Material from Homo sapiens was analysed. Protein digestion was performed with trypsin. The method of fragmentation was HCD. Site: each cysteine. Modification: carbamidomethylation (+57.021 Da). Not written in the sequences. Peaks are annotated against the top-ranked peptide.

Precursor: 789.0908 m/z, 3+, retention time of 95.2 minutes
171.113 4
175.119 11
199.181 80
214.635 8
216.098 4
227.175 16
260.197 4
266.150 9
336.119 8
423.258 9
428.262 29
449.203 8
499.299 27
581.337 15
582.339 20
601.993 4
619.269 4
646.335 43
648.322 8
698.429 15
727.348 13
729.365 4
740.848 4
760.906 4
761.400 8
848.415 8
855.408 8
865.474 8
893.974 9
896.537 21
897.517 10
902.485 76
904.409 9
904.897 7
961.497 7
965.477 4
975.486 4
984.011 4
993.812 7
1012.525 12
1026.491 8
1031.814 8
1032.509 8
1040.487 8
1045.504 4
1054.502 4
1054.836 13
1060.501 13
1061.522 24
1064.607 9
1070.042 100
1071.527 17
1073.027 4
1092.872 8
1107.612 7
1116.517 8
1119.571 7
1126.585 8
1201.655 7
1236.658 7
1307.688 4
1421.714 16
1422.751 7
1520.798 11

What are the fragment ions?
260.20 → y2 +LK
423.26 → y3 +Y
865.47 → y7
1107.61 → y9 +NK
1236.66 → y10 +E
1307.69 → y11 +A
1421.71 → y12 +N
1520.80 → y13 +V
760.91 → y13²⁺
902.49 → y16²⁺ +PSV
984.01 → y17²⁺ +Y
1012.53 → y18²⁺ +G
1070.04 → y19²⁺ +N[+0.9840]
1126.59 → y20²⁺ +I
227.18 → b2 +LI
893.97 → y16-NH3²⁺
975.49 → y17-NH3²⁺
1061.52 → y19-NH3²⁺
199.18 → a2
216.10 → int NT
336.12 → int N[+0.9840]GY
449.20 → int IN[+0.9840]GY

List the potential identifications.
LIN[+0.9840]GYPSVVNAENKNTQVYLK
Match probability: 0.99
Competing matches: none

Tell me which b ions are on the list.
b2.

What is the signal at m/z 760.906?
The m/z 760.906 peak is y13²⁺, meaning the last 13 residues (VNAENKNTQVYLK), charge 2+.